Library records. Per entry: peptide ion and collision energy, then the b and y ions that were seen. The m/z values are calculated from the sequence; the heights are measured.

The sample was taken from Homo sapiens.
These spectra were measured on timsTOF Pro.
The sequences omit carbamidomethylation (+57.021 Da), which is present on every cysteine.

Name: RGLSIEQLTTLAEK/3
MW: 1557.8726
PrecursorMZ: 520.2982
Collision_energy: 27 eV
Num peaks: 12
347.193 87 y3
414.246 48 b4
460.277 37 y4
527.330 50 b5
561.324 37 y5
656.373 5 b6
662.372 100 y6
673.382 23 y12^2+
775.456 42 y7
784.431 60 b7
903.515 60 y8
1032.557 25 y9

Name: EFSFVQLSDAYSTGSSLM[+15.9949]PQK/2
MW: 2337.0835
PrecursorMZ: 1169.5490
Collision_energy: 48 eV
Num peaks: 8
364.150 51 b3
372.224 38 y3
610.287 100 b5
738.346 56 b6
863.429 70 y8
938.462 79 b8
1051.509 16 y10
1487.668 40 y14

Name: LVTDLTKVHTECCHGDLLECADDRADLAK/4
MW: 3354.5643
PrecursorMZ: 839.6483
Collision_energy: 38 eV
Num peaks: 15
337.203 100 y6^2+
619.343 67 b11^2+
643.366 45 b6
779.374 19 b13^2+
788.426 18 y7
831.394 68 y15^2+
847.903 28 b14^2+
870.529 25 b8
899.923 68 y16^2+
903.453 15 y8
974.490 45 y9
990.469 47 b17^2+
1007.588 21 b9
1263.563 72 y11
1397.709 62 b12